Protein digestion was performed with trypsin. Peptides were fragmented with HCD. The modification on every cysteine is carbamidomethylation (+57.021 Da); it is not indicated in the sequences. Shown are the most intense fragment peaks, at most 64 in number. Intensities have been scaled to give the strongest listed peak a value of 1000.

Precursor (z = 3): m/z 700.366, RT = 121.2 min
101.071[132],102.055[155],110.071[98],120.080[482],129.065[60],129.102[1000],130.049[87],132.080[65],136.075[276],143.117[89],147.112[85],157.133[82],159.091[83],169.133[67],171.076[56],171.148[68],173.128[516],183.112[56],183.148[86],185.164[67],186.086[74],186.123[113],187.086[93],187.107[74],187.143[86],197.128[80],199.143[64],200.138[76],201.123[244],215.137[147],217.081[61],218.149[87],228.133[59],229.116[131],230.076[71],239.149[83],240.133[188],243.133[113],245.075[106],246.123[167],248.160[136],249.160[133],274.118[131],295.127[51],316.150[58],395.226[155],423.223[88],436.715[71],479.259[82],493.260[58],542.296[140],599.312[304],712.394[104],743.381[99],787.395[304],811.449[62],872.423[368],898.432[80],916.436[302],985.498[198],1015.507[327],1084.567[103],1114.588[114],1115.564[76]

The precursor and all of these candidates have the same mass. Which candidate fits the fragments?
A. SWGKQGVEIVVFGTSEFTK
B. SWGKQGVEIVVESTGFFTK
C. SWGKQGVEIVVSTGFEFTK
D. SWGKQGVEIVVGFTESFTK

B, sequence SWGKQGVEIVVESTGFFTK.

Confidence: 0.99
Labelled peaks: 101.071 [Imm-Q]; 102.055 [Imm-E]; 120.080 [Imm-F]; 129.102 [y1-H2O]; 147.112 [y1]; 159.091 [Imm-W]; 246.123 [a2]; 248.160 [y2]; 274.118 [b2]; 316.150 [internal VES]; 395.226 [y3]; 436.715 [b8^2]; 493.260 [b9^2]; 542.296 [y4]; 599.312 [y5]; 743.381 [b7]; 787.395 [y7]; 872.423 [b8]; 898.432 [y8-H2O]; 916.436 [y8]; 985.498 [b9]; 1015.507 [y9]; 1084.567 [b10]